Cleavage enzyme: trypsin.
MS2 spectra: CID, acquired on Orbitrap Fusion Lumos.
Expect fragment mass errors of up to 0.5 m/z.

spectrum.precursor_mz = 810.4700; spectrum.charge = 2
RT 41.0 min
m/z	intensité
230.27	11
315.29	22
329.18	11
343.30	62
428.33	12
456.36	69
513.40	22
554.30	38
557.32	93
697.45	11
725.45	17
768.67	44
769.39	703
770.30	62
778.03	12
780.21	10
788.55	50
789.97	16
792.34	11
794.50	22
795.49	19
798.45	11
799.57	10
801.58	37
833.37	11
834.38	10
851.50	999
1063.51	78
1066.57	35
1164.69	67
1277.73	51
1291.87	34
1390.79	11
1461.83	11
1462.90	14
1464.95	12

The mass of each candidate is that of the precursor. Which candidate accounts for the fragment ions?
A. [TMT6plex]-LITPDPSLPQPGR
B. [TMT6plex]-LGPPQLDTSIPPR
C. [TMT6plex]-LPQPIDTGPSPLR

[TMT6plex]-LITPDPSLPQPGR (A). How many b and y ions does each candidate match? 12 for A, 3 for B and 3 for C.

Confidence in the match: high
Peak identities: y3 +PGR = 329.18 | y5 +PQ = 554.30 | y8 +PSL = 851.50 | y10 +PD = 1063.51 | y11 +T = 1164.69 | y12 +I = 1277.73 | b1 +[TMT6plex]-L = 343.30 | b2 +I = 456.36 | b3 +T = 557.32 | b5 +PD = 769.39 | b8 +PSL = 1066.57 | b10 +PQ = 1291.87 | a1 = 315.29 | p-H2O++ = 801.58 | b5 M+1 = 770.30